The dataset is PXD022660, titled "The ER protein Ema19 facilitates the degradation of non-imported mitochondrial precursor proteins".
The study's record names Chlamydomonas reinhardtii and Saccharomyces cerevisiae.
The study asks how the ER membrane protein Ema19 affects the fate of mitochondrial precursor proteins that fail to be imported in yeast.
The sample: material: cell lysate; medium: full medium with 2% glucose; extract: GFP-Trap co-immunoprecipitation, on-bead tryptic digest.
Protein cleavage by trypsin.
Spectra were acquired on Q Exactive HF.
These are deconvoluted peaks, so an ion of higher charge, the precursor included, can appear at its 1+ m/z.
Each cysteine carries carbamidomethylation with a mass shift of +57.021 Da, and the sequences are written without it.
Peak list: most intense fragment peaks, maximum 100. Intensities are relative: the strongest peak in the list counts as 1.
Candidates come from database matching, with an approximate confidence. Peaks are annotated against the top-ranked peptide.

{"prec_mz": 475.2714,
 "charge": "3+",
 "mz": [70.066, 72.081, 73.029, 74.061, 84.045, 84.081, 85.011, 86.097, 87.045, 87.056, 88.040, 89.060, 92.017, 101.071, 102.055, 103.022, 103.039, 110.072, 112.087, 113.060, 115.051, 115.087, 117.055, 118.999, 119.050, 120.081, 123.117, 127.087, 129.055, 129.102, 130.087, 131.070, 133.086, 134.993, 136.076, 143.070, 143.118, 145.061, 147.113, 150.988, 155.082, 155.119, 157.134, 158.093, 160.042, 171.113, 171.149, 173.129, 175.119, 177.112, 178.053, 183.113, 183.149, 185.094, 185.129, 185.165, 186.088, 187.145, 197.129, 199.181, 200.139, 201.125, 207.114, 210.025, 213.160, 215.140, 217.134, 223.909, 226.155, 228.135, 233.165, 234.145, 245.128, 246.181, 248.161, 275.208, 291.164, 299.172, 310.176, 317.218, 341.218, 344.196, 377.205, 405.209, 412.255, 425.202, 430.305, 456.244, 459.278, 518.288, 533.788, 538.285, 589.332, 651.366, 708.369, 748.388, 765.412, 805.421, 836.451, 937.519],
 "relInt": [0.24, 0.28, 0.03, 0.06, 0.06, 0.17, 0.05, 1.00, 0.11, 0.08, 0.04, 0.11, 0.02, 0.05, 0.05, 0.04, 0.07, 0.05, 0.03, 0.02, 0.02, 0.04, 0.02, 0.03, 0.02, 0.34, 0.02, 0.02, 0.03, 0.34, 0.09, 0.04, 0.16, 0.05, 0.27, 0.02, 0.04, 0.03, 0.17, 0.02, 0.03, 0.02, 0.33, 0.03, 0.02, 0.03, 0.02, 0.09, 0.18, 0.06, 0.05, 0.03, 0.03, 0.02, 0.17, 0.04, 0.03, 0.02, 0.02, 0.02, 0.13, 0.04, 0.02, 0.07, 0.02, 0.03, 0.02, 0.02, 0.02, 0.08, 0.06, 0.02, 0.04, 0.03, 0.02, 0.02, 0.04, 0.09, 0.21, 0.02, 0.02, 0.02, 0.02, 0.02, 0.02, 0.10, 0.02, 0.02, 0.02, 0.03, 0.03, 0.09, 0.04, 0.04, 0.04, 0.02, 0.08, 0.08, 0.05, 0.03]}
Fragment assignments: y1 +K 147.113, y1++ 74.061, y2 +S 234.145, y3 +G 291.164, y4 +N 405.209, y5 +I 518.288, y6 +A 589.332, b2 +TV 201.125, y1-H2O 129.102, y1-NH3 130.087, b2-H2O 183.113, a2 173.129, internal AIN 299.172, internal PFV 344.196, immonium P 70.066, immonium V 72.081, immonium K-NH3 84.081, immonium L/I 86.097, immonium N 87.056, immonium F 120.081, immonium Y 136.076
Proposed peptide: TVKPFVYAINGSK (99%)
Intensity explained: 47% | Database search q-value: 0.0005 | Source protein: Proteasome activator BLM10 (BLM10, P43583) | Protein positions: 491-503 | Protein's organism: Saccharomyces cerevisiae